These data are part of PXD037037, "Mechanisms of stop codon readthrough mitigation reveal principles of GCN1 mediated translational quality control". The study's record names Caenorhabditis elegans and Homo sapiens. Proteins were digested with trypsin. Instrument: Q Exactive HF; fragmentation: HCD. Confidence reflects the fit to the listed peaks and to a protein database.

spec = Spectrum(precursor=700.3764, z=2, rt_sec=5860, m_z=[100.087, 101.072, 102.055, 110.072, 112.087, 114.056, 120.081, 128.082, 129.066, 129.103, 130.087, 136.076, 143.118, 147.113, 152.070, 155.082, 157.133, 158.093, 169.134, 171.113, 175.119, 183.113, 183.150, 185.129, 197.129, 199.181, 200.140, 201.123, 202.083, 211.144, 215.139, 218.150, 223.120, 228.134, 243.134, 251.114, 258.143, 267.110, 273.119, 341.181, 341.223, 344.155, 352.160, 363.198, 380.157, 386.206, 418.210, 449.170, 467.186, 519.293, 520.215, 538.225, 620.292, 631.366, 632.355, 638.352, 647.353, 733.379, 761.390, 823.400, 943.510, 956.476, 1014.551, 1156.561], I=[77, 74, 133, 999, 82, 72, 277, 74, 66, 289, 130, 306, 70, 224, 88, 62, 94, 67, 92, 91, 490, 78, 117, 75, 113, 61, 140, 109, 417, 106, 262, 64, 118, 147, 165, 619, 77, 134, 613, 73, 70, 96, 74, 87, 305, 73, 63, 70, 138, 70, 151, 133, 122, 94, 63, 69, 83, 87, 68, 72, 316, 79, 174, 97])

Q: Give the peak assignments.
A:
147.113: y1
218.150: y2
620.292: y6
733.379: y7
943.510: y9
1014.551: y10
202.083: b2
273.119: b3
386.206: b4
129.103: y1-H2O
130.087: y1-NH3
200.140: y2-H2O
201.123: y2-NH3
102.055: immonium E

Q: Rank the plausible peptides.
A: SNAIAPIISAEDAK [almost certain, 99%]

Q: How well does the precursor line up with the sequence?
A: Theoretical m/z 700.3750; mass error +2.0 ppm.

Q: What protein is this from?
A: Ubiquitin carboxyl-terminal hydrolase cyk-3 (cyk-3, Q8WT44, Caenorhabditis elegans), residues 9 to 22.

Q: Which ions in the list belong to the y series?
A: y1, y2, y6, y7, y9 and y10.